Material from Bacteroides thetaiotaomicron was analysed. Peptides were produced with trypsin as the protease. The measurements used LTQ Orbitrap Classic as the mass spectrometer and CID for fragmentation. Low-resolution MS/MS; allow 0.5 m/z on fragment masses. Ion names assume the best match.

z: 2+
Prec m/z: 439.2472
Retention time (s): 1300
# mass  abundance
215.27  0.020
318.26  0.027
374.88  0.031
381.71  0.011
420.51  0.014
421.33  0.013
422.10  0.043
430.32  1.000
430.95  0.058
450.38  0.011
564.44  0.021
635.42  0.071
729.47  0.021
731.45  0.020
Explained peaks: 450.38 = y3 +FRK; 564.44 = y4 +N; 635.42 = y5 +A; 318.26 = y5^2; 374.88 = y6^2 +I; 215.27 = a2; 430.32 = precursor-18^2
Putative peptide: EIANFRK, probability 99%
Mods: none; Precursor mass error: -2.2 ppm; Intensity explained: 87%; Bonds covered: 4 of 6; Observed mass: 876.480 Da